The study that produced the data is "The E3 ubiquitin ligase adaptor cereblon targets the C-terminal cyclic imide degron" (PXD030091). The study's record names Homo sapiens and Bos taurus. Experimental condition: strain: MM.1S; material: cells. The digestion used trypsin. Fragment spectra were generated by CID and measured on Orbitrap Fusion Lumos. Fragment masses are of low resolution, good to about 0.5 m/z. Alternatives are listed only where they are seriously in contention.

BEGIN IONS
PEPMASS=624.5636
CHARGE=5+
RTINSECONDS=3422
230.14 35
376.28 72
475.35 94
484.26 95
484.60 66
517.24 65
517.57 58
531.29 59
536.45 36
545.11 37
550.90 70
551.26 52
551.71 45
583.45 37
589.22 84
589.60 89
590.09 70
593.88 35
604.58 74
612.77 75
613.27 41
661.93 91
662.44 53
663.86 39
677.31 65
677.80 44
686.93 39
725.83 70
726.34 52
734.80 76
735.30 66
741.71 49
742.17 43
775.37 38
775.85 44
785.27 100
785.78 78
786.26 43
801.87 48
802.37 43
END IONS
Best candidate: [TMT6plex]-RSPSK[TMT6plex]PLPEVTDEYK[TMT6plex]NDVK[TMT6plex]
Probability correct: 99%
Modified residues: a TMT 6/10/11-plex tag on the N-terminus, a TMT 6/10/11-plex tag on K5, a TMT 6/10/11-plex tag on K15 and a TMT 6/10/11-plex tag on K19
Monoisotopic mass: 3117.7845 Da
Error: -0.9 ppm
Explained intensity: 14%
Backbone bonds with an ion: 4 of 18
Precursor neutral mass: 3117.782 Da
Annotation: 475.35: y2+ | 785.78: y9++ | 376.28: y1+ | 726.34: b9++ | 775.85: b10++